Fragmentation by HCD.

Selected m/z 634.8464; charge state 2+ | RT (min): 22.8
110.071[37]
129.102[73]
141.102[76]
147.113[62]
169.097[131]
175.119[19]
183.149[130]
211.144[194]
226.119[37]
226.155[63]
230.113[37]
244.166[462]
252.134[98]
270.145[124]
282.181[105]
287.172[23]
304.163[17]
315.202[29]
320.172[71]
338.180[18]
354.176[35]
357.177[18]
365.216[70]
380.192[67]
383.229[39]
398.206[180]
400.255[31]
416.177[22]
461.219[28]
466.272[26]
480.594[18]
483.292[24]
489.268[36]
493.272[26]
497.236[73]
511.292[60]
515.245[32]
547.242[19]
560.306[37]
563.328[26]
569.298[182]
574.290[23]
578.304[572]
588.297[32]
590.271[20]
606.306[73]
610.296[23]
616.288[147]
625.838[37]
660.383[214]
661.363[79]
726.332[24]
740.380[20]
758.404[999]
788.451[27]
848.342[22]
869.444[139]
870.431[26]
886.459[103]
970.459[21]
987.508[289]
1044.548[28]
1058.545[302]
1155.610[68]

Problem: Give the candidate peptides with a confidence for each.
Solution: LPATQPTASSAPK (confident)

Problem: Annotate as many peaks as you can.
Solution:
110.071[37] unknown
129.102[73] y1-H2O
141.102[76] int. PA-CO
147.113[62] y1
169.097[131] int. PA
175.119[19] unknown
183.149[130] a2
211.144[194] b2
226.119[37] int. QP
226.155[63] y2-H2O
230.113[37] int. TQ
244.166[462] y2
252.134[98] int. PAT-H2O
270.145[124] int. PAT
282.181[105] b3
287.172[23] unknown
304.163[17] unknown
315.202[29] y3
320.172[71] unknown
338.180[18] unknown
354.176[35] unknown
357.177[18] int. PTAS
365.216[70] b4-H2O
380.192[67] unknown
383.229[39] b4
398.206[180] int. PATQ
400.255[31] unknown
416.177[22] unknown
461.219[28] unknown
466.272[26] unknown
480.594[18] unknown
483.292[24] a5
489.268[36] y5
493.272[26] b5-H2O
497.236[73] unknown
511.292[60] b5
515.245[32] int. PTASSA
547.242[19] unknown
560.306[37] y6
563.328[26] unknown
569.298[182] y12-H2O²⁺
574.290[23] unknown
578.304[572] y12²⁺
588.297[32] unknown
590.271[20] unknown
606.306[73] unknown
610.296[23] unknown
616.288[147] unknown
625.838[37] p-H2O²⁺
660.383[214] unknown
661.363[79] unknown
726.332[24] unknown
740.380[20] unknown
758.404[999] y8
788.451[27] unknown
848.342[22] unknown
869.444[139] y9-NH3
870.431[26] unknown
886.459[103] y9
970.459[21] unknown
987.508[289] y10
1044.548[28] unknown
1058.545[302] y11
1155.610[68] y12

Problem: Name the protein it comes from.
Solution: H2.0-like homeobox protein (HLX, Q14774), residues 464 to 476.

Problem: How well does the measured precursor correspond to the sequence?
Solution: The mass error is +0.8 ppm, as the calculated m/z is 634.8459.